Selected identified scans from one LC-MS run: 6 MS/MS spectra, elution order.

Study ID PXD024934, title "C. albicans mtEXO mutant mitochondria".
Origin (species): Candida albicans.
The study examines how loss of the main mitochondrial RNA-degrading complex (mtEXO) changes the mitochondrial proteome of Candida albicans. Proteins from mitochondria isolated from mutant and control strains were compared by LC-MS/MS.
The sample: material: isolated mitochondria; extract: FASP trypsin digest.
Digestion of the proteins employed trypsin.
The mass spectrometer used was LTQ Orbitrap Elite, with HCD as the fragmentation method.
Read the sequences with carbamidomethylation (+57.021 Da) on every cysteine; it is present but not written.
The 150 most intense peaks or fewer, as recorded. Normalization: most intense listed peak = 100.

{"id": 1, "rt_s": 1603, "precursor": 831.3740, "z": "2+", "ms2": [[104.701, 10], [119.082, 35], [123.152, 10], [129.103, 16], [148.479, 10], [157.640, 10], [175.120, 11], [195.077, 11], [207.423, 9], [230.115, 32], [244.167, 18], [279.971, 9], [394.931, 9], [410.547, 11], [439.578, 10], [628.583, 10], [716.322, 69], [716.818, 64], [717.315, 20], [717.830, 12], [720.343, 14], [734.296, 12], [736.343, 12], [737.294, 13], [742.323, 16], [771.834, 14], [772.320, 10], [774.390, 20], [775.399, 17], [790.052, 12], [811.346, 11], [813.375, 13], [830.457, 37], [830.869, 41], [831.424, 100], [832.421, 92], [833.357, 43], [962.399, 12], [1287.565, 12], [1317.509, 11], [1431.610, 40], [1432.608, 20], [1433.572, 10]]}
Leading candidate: TQPEDKEVEDEEGR isolated at M+1 (90%)
Modified residues: none | Calculated monoisotopic mass: 1659.7224 Da | Protein: ATP-binding cassette transporter (YOR1, A0A1D8PIM2)
Ion assignments:
y12²⁺	716.322
y12²⁺ iso1	716.818
y7	833.357
precursor²⁺	830.869
y12	1431.610
b2	230.115
y12 iso1	1432.608
y12²⁺ iso2	717.315
y13-NH3²⁺	771.834
y6	734.296
y8	962.399
y1	175.120
b7-NH3	811.346

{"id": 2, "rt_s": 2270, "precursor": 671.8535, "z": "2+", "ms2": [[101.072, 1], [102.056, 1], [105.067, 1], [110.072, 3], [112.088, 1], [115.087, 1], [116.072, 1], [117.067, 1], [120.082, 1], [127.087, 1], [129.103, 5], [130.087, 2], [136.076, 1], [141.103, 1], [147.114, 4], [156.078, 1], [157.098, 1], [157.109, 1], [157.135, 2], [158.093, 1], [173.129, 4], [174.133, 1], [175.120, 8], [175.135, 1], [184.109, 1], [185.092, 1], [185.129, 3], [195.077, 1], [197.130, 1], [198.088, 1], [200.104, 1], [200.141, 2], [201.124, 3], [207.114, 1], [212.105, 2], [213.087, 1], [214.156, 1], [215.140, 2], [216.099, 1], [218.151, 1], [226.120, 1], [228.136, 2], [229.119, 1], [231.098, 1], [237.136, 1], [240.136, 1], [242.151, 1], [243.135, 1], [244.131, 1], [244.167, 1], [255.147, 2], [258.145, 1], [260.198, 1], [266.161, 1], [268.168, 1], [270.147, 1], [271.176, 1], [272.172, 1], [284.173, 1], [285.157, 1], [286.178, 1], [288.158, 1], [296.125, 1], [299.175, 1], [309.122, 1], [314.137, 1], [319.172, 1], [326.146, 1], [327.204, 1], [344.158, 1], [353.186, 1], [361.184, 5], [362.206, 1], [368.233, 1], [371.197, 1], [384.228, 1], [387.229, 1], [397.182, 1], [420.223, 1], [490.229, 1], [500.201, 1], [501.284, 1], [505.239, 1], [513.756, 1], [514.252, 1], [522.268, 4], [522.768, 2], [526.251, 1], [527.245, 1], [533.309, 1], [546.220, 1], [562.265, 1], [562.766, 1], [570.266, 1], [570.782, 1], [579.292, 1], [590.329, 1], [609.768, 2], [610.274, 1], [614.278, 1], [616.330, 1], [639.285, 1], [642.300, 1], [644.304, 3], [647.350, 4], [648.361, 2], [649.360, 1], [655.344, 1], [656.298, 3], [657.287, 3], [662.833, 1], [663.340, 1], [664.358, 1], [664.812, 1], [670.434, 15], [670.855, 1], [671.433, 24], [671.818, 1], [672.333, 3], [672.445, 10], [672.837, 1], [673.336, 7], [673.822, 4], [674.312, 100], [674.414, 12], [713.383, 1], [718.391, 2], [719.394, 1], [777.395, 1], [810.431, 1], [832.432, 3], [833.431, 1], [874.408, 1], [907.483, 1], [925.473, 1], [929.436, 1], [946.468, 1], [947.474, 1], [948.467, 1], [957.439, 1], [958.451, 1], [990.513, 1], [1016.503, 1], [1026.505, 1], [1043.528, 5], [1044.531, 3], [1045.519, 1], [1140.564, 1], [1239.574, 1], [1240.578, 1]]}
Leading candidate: LANPNNAGGLTGSR isolated at M+1 (99%)
Modified residues: none | Calculated monoisotopic mass: 1340.6797 Da | Protein: Uncharacterized protein (CAALFM_C200540WA, Q5ACZ4)
Ion assignments:
y1	175.120
y11	1043.528
y7	647.350
y11²⁺	522.268
b2	185.129
y11 iso1	1044.531
y9	832.432
y8	718.391
y11²⁺ iso1	522.768
a2	157.135
y10	946.468
y9 iso1	833.431
y4	420.223
b3	299.175
y12-NH3²⁺	570.782
y1-NH3	158.093
y3	319.172
y6	590.329
y11-NH3²⁺	513.756
y10 iso1	947.474
imm. R-NH3	112.088
y11-NH3	1026.505
y5	533.309
y8 iso1	719.394
y12²⁺	579.292
precursor-NH3²⁺	662.833
y1-H2O	157.109
a3	271.176
precursor-NH3²⁺ iso1	663.340

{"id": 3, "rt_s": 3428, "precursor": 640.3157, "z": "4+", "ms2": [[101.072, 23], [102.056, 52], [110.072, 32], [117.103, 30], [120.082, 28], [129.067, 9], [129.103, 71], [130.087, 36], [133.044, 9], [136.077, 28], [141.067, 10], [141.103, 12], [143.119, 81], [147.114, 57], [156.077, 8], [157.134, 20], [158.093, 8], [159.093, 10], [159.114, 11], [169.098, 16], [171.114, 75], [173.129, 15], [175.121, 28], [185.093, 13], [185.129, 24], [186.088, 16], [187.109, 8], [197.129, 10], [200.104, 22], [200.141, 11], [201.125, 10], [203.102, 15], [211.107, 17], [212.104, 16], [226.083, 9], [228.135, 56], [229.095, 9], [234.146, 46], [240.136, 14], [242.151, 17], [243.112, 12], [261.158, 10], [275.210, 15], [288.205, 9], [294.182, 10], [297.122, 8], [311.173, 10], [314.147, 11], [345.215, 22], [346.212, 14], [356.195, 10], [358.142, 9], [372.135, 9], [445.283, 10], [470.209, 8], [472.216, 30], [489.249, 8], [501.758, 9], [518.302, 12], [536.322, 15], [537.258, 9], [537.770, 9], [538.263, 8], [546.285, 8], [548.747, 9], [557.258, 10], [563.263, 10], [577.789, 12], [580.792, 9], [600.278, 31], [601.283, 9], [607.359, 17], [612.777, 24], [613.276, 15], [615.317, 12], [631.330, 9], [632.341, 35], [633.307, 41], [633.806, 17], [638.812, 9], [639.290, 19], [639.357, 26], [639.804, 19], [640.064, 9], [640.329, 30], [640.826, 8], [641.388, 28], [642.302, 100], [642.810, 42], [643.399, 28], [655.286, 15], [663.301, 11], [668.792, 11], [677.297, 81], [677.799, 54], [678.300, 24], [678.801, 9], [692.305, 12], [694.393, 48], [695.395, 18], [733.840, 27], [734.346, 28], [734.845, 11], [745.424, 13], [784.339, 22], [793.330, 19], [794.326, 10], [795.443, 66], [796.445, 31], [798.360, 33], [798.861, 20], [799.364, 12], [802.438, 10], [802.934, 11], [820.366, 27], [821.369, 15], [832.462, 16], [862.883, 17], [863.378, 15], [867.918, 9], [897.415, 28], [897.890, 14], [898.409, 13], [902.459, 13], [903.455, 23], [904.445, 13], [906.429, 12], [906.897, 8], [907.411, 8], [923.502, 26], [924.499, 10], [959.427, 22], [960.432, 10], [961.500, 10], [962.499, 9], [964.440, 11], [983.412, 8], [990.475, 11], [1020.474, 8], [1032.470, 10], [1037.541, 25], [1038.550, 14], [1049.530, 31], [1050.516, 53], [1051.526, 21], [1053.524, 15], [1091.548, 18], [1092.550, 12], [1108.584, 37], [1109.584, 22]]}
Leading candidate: AREDQPFDHQEIEESLNNEKK isolated at M+2 (90%)
Modified residues: none | Calculated monoisotopic mass: 2555.1888 Da | Protein: Mitochondrial distribution and morphology protein 35 (MDM35, A0A8H6BZY9)
Ion assignments:
b16³⁺	642.302
b11²⁺	677.297
y1-H2O	129.103
y1	147.114
b11²⁺ iso1	677.799
imm. E	102.056
y1-NH3	130.087
y5	632.341
b13²⁺	798.360
imm. H	110.072
b5	600.278
b4	472.216
b12²⁺ iso1	734.346
imm. F	120.082
b12²⁺	733.840
b11²⁺ iso2	678.300
b10²⁺	612.777
imm. Q	101.072
b8	959.427
b13²⁺ iso1	798.861
precursor⁴⁺	639.804
b14²⁺	862.883
y7	832.462
y2	275.210
b10²⁺ iso1	613.276
b14²⁺ iso1	863.378
b15-NH3²⁺	897.890
y6	745.424
y4	518.302
y5-NH3	615.317
b13²⁺ iso2	799.364
b12²⁺ iso2	734.845
b11-NH3²⁺	668.792
y8	961.500
b8 iso1	960.432
b5 iso1	601.283
y9-NH3²⁺	537.258
y8 iso1	962.499
b11²⁺ iso3	678.801
b9²⁺	548.747

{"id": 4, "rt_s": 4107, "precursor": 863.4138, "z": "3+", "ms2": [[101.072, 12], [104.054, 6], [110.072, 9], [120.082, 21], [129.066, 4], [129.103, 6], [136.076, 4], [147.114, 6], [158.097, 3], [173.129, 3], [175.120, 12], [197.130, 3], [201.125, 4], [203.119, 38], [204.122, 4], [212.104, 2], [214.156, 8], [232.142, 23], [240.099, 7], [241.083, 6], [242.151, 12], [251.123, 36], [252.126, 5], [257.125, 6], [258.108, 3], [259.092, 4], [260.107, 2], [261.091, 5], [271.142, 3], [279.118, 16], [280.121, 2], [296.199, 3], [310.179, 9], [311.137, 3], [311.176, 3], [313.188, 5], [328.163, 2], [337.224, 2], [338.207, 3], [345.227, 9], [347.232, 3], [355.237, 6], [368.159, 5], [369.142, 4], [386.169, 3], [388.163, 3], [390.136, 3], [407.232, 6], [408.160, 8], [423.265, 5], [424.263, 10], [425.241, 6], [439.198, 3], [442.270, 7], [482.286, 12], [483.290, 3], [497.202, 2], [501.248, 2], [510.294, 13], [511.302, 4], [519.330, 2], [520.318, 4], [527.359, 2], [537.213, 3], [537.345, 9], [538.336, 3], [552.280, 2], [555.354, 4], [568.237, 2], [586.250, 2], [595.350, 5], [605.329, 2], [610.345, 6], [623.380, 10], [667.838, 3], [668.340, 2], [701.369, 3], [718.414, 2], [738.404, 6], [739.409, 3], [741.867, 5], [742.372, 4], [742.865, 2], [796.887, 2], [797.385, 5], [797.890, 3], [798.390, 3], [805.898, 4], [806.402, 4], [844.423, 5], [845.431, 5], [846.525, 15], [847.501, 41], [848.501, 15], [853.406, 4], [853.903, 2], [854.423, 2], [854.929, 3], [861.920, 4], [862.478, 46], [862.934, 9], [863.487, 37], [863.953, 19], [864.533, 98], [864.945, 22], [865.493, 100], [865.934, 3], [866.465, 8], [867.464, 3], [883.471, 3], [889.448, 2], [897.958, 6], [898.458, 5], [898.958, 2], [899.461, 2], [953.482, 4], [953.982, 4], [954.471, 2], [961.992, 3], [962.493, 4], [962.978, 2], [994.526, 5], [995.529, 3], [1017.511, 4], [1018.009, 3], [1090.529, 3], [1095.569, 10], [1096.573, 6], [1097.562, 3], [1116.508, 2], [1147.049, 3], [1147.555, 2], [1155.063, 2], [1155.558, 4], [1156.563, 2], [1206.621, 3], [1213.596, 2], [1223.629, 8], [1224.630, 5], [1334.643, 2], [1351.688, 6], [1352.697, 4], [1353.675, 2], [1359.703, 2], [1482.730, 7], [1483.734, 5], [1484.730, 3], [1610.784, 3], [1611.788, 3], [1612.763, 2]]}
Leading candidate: FMEEQQALQMQQTQQQQHIGR isolated at M+1 (99%)
Modified residues: none | Calculated monoisotopic mass: 2586.2067 Da | Protein: Sla2p (SLA2, A0A1D8PRF5)
Ion assignments:
a2	251.123
y2	232.142
imm. F	120.082
b2	279.118
imm. Q	101.072
y4	482.286
y1	175.120
y9	1095.569
imm. H	110.072
y3	345.227
y7	866.465
y10	1223.629
b3	408.160
y12	1482.730
y9 iso1	1096.573
y11	1351.688
y15²⁺	897.958
y6	738.404
imm. M	104.054
y5	610.345
y8	994.526
internal QAL	313.188
y10 iso1	1224.630
a2 iso1	252.126
y13-NH3²⁺	797.385
internal EQQ-H2O	368.159
y12 iso1	1483.734
y15²⁺ iso1	898.458
y12²⁺	741.867
y12²⁺ iso1	742.372
y16-NH3²⁺	953.482
y17-NH3²⁺	1017.511
y16-NH3²⁺ iso1	953.982
y11 iso1	1352.697
y16²⁺ iso1	962.493
y13²⁺	805.898
y13²⁺ iso1	806.402
y19²⁺ iso1	1155.558
y17-NH3²⁺ iso1	1018.009
y4 iso1	483.290
y16²⁺	961.992
internal EQQ	386.169
y13 iso1	1611.788
y6 iso1	739.409
y13	1610.784
y12 iso2	1484.730
y7 iso1	867.464
y8 iso1	995.529
y13-NH3²⁺ iso1	797.890
internal MEE	390.136
y11-NH3²⁺	667.838
y13-NH3²⁺ iso2	798.390
y19²⁺	1155.063
b2 iso1	280.121
internal QQA	328.163
y15²⁺ iso2	898.958
y13-H2O²⁺	796.887
y11-NH3²⁺ iso1	668.340
y15-NH3²⁺	889.448
y15²⁺ iso3	899.461
internal LQMQ	501.248

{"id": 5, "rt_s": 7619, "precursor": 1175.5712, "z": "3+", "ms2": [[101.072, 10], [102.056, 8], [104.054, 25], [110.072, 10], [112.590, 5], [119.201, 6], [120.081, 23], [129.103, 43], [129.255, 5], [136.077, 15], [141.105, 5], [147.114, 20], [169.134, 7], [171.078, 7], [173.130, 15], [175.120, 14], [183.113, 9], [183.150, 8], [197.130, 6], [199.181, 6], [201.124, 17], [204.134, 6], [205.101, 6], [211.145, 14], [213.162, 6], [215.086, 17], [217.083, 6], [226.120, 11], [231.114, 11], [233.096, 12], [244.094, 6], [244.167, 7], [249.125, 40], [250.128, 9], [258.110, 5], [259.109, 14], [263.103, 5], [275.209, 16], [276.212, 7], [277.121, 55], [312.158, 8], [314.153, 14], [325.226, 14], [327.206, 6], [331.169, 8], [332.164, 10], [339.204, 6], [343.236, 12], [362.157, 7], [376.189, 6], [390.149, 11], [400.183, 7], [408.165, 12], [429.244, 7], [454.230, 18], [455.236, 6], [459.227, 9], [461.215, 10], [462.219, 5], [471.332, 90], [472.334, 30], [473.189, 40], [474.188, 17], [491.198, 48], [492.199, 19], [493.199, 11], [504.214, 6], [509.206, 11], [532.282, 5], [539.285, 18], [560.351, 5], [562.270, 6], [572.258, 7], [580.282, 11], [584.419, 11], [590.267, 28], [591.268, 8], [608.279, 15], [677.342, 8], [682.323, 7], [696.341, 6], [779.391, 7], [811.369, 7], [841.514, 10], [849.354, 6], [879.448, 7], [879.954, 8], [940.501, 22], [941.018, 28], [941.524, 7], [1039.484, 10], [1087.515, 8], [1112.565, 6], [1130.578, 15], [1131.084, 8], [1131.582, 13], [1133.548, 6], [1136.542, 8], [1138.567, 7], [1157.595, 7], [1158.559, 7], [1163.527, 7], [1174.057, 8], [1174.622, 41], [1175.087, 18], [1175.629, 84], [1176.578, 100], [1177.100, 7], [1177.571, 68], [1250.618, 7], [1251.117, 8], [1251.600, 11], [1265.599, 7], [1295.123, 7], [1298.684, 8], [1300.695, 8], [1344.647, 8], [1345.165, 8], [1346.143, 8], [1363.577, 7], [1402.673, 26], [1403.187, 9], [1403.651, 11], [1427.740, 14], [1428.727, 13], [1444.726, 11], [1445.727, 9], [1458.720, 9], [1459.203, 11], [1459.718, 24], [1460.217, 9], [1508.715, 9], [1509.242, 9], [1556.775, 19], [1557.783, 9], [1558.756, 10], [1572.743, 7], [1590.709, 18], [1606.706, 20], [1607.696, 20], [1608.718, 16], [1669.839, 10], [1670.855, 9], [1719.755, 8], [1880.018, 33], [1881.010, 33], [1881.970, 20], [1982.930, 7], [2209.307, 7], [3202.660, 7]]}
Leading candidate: EFMTVIDTSSTDESTPLLEENDLDEQIPVKK isolated at M+1 (99%)
Modified residues: none | Calculated monoisotopic mass: 3522.6811 Da | Protein: Divalent metal ion transporter (SMF3, Q5ACZ8)
Ion assignments:
y4	471.332
b2	277.121
b4-H2O	491.198
y1-H2O	129.103
internal DLDE	473.189
a2	249.125
y16	1880.018
y16 iso1	1881.010
y4 iso1	472.334
b5-H2O	590.267
imm. M	104.054
imm. F	120.081
y16²⁺	940.501
y1	147.114
y13	1556.775
b4-H2O iso1	492.199
internal DLDE iso1	474.188
internal TV	201.124
internal MT-H2O	215.086
y2	275.209
b5	608.279
internal TV-CO	173.130
internal MTV-H2O	314.153
internal PVK	325.226
b2-H2O	259.109
y12	1427.740
internal PL	211.145
internal MT	233.096
b3	408.165
b4-H2O iso2	493.199
y5	584.419
a5	580.282
b4	509.206
b3-H2O	390.149
y14	1669.839
y28²⁺	1558.756
internal MTV	332.164
imm. Q	101.072
y7	841.514
y14 iso1	1670.855
y13 iso1	1557.783
y26²⁺	1458.720
internal TV-H2O	183.113
a2 iso1	250.128
b5-H2O iso1	591.268
y11	1298.684
internal PL-CO	183.150
y24²⁺	1344.647
y22²⁺ iso1	1251.117
a1	102.056
internal PV-CO	169.134
y22²⁺	1250.618
y2 iso1	276.212
internal DT	217.083
internal VI	213.162
internal EN	244.094
internal QIP	339.204
internal PV	197.130
internal MT-CO	205.101
internal EQ	258.110

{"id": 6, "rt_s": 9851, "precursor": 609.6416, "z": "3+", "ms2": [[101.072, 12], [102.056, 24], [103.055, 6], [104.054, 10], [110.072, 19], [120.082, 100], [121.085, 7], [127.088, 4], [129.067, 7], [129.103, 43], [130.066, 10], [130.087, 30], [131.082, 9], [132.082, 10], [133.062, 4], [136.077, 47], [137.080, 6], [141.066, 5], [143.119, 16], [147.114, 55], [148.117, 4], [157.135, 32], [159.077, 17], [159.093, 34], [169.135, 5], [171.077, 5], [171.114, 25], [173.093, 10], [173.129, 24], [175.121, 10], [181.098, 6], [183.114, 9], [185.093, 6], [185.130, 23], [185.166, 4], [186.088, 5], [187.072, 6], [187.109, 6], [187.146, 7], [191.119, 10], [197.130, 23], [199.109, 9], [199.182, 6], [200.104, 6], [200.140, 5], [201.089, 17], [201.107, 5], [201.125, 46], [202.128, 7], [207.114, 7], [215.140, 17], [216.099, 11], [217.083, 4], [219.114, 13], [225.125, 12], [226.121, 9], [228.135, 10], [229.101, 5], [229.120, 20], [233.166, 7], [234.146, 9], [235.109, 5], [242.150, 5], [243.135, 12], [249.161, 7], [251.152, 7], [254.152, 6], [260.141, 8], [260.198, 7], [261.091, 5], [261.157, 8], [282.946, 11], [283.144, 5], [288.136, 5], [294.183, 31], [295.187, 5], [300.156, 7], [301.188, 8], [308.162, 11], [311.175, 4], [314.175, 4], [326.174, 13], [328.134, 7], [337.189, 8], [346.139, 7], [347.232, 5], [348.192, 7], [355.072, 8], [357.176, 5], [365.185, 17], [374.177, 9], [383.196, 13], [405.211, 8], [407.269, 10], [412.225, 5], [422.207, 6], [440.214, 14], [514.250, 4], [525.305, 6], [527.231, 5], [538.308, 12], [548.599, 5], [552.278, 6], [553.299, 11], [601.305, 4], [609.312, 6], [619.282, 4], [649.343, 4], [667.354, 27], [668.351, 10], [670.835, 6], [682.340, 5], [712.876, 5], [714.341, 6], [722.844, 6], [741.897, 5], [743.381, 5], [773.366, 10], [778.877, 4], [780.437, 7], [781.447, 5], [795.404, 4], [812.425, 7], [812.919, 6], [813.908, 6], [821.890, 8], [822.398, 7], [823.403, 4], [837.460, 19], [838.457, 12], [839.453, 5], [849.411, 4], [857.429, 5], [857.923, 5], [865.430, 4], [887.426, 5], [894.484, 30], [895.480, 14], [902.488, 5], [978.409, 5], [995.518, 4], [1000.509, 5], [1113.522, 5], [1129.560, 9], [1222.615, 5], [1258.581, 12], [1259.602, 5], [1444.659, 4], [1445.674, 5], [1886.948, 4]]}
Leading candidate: LAPTWEELAEIFGSNK, carrying a sodium ion in place of a proton (+21.982 Da) at an undetermined site (90%)
Protein: protein disulfide-isomerase (PDI1, A0A1D8PR99)
Ion assignments:
imm. F	120.082
y1	147.114
y1-H2O	129.103
imm. W	159.093
a2	157.135
y1-NH3	130.087
imm. E	102.056
b2	185.130
y11	1258.581
y13²⁺	773.366
y2²⁺	131.082
y10	1129.560
y4	405.211
y2	261.157
y14²⁺	821.890
y14²⁺ iso1	822.398
imm. F iso1	121.085
y3	348.192
y12-NH3²⁺	714.341
y5	552.278
y12²⁺	722.844
y8	887.426
y9	1000.509
y12 iso1	1445.674
internal ELA	314.175
y12	1444.659
y1 iso1	148.117